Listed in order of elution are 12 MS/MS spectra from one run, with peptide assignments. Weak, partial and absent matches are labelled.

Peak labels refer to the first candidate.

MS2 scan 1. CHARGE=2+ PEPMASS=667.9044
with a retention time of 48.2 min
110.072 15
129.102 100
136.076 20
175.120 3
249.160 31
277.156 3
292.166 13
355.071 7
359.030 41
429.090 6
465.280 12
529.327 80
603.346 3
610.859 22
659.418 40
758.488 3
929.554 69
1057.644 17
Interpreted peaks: y6 659.418 | y7 758.488 | y9 929.554 | y9^2 465.280 | y10 1057.644 | y10^2 529.327 | y11^2 610.859 | b2 277.156 | y1-18 129.102 | a2 249.160 | internal-YK 292.166 | immonium Y 136.076
Best candidate: LYKGNVTVVGRK isolated at M+1, probability 0.90
Mods: none
Intensity explained: 84%
From protein: Argininosuccinate synthase (argG, P59604)
Residues: 347-358
Organism: Pseudomonas putida

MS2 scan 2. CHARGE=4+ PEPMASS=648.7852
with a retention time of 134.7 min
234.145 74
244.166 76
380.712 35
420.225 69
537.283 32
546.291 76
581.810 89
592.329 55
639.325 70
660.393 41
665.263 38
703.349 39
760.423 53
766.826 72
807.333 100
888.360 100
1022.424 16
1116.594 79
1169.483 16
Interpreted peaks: y5 665.263 | y8 1022.424 | y9 1169.483 | y12^2 766.826 | y20^3 807.333
Best candidate: GLDTDRDGIDPEHFEDIC(+57.02)SNER isolated at M+2, probability 0.60

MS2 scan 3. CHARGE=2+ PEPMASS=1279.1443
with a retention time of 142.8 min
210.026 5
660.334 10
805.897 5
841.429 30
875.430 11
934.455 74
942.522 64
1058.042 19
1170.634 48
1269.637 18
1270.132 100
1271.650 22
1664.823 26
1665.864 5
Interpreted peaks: y8 942.522 | y10 1170.634 | y15^2 841.429 | y19^2 1058.042 | b6 660.334 | b8 875.430 | b12 1271.650 | y15-17 1664.823 | precursor-18^2 1269.637 | precursor-17^2 1270.132
Best candidate: AIQEAFSQPGELDIDRVNAQQAR isolated at M+1, probability 0.90
Mods: none
Intensity explained: 80%
From protein: DNA topoisomerase 1 (topA, Q88KZ9)
Residues: 152-174
Organism: Pseudomonas putida

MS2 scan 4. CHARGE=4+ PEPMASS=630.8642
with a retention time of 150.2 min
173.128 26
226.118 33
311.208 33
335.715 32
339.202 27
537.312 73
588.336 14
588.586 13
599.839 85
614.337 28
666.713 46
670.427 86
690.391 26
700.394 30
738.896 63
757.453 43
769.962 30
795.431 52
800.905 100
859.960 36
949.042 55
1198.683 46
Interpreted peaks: y6 670.427 | y6^2 335.715 | y7 757.453 | y11 1198.683 | y11^2 599.839 | y14^2 769.962 | y18^2 949.042 | y19^3 666.713 | y20^3 690.391 | y23^4 588.336 | b4 339.202 | a4 311.208 | internal-GPA 226.118 | y23^4 13C 588.586
Best candidate: LGPALATGN(+0.98)SVVLKPSEKSPLTAIR, probability 0.85
Mods: deamidation on N9
Intensity explained: 58%
From protein: 4-guanidinobutyraldehyde dehydrogenase (kauB, Q88CA3)
Residues: 178-202
Organism: Pseudomonas putida

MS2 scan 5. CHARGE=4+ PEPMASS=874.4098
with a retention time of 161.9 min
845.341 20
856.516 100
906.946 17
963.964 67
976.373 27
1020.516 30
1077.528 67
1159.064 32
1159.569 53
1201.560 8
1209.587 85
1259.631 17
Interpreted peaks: y16^2 906.946 | y17^2 963.964 | y18^2 1020.516 | y19^2 1077.528 | y20^2 1159.064 | y21^2 1209.587 | b8 845.341 | b9 976.373 | y20^2 13C 1159.569
Best candidate: ALEQGDC(+57.02)AMVTYNLNEQAERPVLDYAAEHGK isolated at M+2, probability 0.90
Mods: carbamidomethylation on C7
Intensity explained: 76%
From protein: D-arabinose 1-dehydrogenase (PP_4932, Q88D95)
Residues: 178-208
Organism: Pseudomonas putida

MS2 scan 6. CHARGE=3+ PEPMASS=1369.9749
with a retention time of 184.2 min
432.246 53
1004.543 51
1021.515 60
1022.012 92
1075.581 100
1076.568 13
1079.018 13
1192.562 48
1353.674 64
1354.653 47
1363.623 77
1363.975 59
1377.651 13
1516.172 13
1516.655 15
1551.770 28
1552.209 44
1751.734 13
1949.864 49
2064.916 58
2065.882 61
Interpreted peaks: y4 432.246 | y9 1004.543 | y10 1075.581 | y12 1353.674 | y19^2 1021.515 | y20^2 1079.018 | b15 1751.734 | b17 1949.864 | b18 2064.916 | b27^2 1516.172 | precursor-17^3 1363.623 | y19^2 13C 1022.012
Best candidate: AKYHGYDNEQEAVMDVVN(+0.98)GKADAFVYDAPYNVVAVDK isolated at M+2, probability 0.60

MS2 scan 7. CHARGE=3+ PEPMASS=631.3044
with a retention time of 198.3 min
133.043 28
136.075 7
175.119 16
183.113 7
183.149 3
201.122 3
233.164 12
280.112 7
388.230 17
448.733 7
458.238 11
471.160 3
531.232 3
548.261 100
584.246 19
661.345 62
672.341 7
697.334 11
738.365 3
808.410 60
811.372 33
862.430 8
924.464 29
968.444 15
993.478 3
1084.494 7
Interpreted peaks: y1 175.119 | y3 388.230 | y4 548.261 | y5 661.345 | y6 808.410 | y7 968.444 | b4 471.160 | b5 584.246 | b6 697.334 | b8 811.372 | b9 924.464 | b10 1084.494 | y4-17 531.232 | immonium C(cam) 133.043
Best candidate: ADM(+15.99)HLLGGLC(+57.02)FIC(+57.02)VNR, probability 0.75 / SDMHLLGGLC(+57.02)FIC(+57.02)VNR, probability 0.10
More than one peptide fits the precursor and some of the fragments.

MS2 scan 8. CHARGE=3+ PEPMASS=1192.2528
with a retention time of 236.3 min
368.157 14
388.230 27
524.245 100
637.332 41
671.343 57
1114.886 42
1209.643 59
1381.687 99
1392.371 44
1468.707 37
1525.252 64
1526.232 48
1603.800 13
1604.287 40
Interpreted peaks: y4 388.230 | y7 671.343 | y13 1381.687 | y27^2 1468.707 | y28^2 1525.252 | y31^3 1114.886 | b3 368.157 | b5 524.245 | b6 637.332
Best candidate: TEHGVIADSLAIAEYLNEQHPDAQLWPADAAAR isolated at M+2, probability 0.60

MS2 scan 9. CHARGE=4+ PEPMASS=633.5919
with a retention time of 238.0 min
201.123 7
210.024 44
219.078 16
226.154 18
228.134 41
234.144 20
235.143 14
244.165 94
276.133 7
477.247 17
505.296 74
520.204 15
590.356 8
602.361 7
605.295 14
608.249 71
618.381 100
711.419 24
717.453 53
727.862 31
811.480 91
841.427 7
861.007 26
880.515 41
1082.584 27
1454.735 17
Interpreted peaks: y2 234.144 | y5 505.296 | y6 618.381 | y7 717.453 | y8 880.515 | b2 228.134 | b9 1082.584 | b12 1454.735 | b12^2 727.862 | y4-17^2 201.123
Best candidate: VQEVIDRLEWEGPVYVISAISK isolated at M+1, probability 0.90
Mods: none
Intensity explained: 46%
From protein: GTPase Obg (obg, Q88Q08)
Residues: 297-318
Organism: Pseudomonas putida

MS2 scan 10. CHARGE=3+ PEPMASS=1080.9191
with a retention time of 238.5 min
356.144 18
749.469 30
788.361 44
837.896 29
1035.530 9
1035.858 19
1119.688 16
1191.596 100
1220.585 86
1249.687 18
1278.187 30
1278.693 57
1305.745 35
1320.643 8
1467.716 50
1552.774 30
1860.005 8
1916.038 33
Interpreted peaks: y7 749.469 | y11 1119.688 | y13 1305.745 | y19 1916.038 | y24^2 1249.687 | y25^2 1278.187 | y25^2 13C 1278.693
Best candidate: LADGVEVGPWSIVGPDVEIGEGTVIGPHVVLK isolated at M+2, probability 0.60

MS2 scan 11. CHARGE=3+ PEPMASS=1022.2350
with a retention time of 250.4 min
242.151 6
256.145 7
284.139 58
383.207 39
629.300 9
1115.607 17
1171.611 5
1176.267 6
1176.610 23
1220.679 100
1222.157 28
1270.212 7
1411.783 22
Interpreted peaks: y22^2 1115.607 | y24^2 1220.679 | y25^2 1270.212 | y27^2 1411.783 | b2 242.151 | internal-PW-28 256.145 | internal-PW 284.139 | internal-PWV 383.207
Best candidate: LQPWVPIPAASTVRPASYLELAVDASALK isolated at M+1, probability 0.60

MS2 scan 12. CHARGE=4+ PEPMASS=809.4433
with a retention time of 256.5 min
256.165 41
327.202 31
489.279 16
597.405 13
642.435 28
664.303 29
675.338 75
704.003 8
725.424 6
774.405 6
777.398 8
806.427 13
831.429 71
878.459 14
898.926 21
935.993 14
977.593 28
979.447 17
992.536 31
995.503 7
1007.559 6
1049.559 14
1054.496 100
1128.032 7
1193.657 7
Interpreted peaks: y5 489.279 | y7 675.338 | y8 774.405 | y9 831.429 | b9-18 1007.559 | internal-LGVG 327.202
Best candidate: AVLLDLDWVPGKPVSLSVAAADALGVGEGASVR isolated at M+2, probability 0.60

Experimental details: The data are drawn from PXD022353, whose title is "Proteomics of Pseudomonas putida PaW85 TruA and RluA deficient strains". Organism: Pseudomonas putida KT2440. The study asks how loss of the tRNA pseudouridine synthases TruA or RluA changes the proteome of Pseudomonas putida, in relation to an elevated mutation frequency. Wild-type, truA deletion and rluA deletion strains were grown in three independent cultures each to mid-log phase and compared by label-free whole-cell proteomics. Sample conditions: strain: PaW85 (KT2440 isogenic); material: whole cells; genotype: truA deletion; medium: M9 glucose + casamino acids; time: mid-log phase. Protease for the digest: trypsin. MS/MS acquired on LTQ Orbitrap XL.